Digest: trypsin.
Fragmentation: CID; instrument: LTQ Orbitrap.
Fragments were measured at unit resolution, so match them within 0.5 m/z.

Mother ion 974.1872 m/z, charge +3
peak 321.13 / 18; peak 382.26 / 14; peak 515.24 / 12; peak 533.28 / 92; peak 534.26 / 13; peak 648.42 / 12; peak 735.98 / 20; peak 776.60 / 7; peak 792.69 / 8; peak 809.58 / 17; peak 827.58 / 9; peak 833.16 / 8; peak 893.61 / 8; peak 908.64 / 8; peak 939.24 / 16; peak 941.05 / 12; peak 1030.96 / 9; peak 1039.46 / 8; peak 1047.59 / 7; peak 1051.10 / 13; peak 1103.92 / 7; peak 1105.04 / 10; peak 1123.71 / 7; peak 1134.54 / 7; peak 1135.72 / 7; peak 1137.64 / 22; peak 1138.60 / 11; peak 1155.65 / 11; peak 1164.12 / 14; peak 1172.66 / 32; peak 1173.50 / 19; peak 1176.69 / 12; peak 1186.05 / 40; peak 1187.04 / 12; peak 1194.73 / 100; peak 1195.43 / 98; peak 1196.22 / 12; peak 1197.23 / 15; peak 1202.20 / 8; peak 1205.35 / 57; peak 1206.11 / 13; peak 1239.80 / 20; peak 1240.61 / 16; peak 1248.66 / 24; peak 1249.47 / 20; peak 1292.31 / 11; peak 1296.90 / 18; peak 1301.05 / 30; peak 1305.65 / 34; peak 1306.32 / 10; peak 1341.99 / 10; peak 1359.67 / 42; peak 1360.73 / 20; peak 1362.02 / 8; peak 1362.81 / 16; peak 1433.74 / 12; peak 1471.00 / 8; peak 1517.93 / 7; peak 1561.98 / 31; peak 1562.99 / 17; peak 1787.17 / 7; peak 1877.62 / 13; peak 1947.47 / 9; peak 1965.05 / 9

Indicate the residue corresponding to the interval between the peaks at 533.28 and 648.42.
A gap of 115.14 fits aspartate (D), residue mass 115.03.

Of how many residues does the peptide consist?
27 residues long.

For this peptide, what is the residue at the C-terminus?
Lysine [K].

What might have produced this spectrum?
TPILSPQRPLTTQQPQSGTLKDPDSSK [0.99]

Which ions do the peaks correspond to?
ion	m/z
y3	321.13
y5-H2O	515.24
y5	533.28
y5 13C	534.26
y6	648.42
y23+++	833.16
b8	893.61
y10	1047.59
y11	1134.54
a11	1176.69
b22-H2O++ or b22-NH3++	1186.05
b22++	1194.73
y22++	1205.35
y23-H2O++	1239.80
y23++	1248.66
b24++	1301.05
y24++ or b12	1305.65
y13	1359.67
y13 13C	1360.73
y25++	1362.02
b13	1433.74
b14	1561.98
b14 13C	1562.99
b16	1787.17

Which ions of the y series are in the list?
y3, y5, y6, y10, y11, y13, y22, y23 and y25.

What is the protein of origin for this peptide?
Synapsin-2 (SYN2, A0AAA9SUQ0), residues 424 to 450.

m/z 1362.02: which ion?
The ion observed at m/z 1362.02 is y25++. It represents the last 25 residues (ILSPQRPLTTQQPQSGTLKDPDSSK), charge 2+.